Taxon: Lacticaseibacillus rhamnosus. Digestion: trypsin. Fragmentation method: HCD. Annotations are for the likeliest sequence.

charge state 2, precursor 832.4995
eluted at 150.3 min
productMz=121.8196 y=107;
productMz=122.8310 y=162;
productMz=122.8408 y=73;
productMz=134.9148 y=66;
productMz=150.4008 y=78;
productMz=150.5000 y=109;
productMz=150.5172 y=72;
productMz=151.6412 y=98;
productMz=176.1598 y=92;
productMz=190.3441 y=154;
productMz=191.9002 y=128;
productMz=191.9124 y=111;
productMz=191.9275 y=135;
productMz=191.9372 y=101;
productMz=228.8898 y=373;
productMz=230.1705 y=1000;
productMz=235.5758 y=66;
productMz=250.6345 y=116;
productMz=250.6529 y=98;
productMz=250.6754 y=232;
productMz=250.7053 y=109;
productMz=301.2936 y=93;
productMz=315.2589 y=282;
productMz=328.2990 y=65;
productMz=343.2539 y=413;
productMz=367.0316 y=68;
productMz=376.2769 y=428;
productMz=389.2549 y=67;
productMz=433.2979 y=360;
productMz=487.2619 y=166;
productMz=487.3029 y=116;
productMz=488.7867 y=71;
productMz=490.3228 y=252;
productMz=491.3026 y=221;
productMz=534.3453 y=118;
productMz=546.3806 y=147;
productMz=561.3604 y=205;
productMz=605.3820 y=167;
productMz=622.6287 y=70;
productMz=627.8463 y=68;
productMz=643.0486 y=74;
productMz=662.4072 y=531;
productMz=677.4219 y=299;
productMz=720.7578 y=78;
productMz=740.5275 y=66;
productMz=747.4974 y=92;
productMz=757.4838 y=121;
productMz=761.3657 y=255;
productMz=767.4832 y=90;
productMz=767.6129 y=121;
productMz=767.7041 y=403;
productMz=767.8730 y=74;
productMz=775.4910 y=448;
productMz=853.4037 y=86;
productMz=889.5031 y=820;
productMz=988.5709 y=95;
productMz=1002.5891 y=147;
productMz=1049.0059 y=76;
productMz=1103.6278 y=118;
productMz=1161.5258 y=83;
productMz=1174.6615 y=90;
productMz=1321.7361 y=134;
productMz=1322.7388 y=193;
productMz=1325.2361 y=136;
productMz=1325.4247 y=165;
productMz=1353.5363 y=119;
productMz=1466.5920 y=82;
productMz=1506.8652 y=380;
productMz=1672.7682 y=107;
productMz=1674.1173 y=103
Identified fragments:
| m/z | ion |
|---|---|
| 230.1705 | whole tag |
| 889.5031 | y6 |
| 662.4072 | b4 |
| 775.4910 | b5 |
| 376.2769 | y1 |
| 343.2539 | b1 |
| 433.2979 | y2 |
| 677.4219 | y4 |
| 315.2589 | a1 |
| 490.3228 | b2 |
| 561.3604 | b3 |
| 1322.7388 | y10 isotope |
| 1002.5891 | y7 |
| 546.3806 | y3 |
| 1321.7361 | y10 |
| 757.4838 | b5-H2O |
| 1103.6278 | y8 |
| 747.4974 | a5 |
| 1174.6615 | y9 |
Assignment: [TMT6plex]-IFATLPDMLGK[TMT6plex]
ID confidence: 0.99
Mods: a TMT 6/10/11-plex tag on the N-terminus and a TMT 6/10/11-plex tag on K11 | Mass error: +3.6 ppm | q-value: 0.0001